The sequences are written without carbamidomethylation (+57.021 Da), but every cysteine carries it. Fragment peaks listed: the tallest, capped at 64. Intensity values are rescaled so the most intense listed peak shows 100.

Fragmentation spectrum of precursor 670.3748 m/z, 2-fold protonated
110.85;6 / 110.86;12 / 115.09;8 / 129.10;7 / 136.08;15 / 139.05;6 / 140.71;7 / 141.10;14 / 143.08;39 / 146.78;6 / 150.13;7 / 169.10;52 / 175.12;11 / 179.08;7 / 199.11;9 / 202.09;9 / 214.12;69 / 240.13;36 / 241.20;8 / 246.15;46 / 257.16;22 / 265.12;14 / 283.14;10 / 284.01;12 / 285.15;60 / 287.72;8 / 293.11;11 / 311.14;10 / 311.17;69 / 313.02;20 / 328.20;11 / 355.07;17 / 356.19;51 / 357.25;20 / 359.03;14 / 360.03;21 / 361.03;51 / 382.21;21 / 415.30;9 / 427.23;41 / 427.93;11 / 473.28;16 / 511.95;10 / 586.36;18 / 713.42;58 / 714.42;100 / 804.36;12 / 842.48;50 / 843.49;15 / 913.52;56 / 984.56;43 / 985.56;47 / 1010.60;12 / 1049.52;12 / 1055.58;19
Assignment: AAAAAAAQQLQVAR, probability 99%
PTMs: none
Monoisotopic mass: 1338.7368 Da
Error: -1.3 ppm
Intensity explained: 51%
Backbone bonds with an ion: 11 of 13
Source protein: Zinc finger C4H2 domain-containing protein (ZC4H2, Q9NQZ6)
Taxon: Homo sapiens
Observed mass: 1338.735 Da
What each peak is:
- y6, 714.42
- b3, 214.12
- b4, 285.15
- y8, 913.52
- b5, 356.19
- y7, 842.48
- y9 isotope, 985.56
- y2, 246.15
- y9, 984.56
- b6, 427.23
- b2, 143.08
- a4, 257.16
- y5, 586.36
- y4, 473.28
- y3-NH3, 328.20
- y1, 175.12
- a2, 115.09

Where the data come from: The material is from Homo sapiens. Ion dissociation was performed by HCD.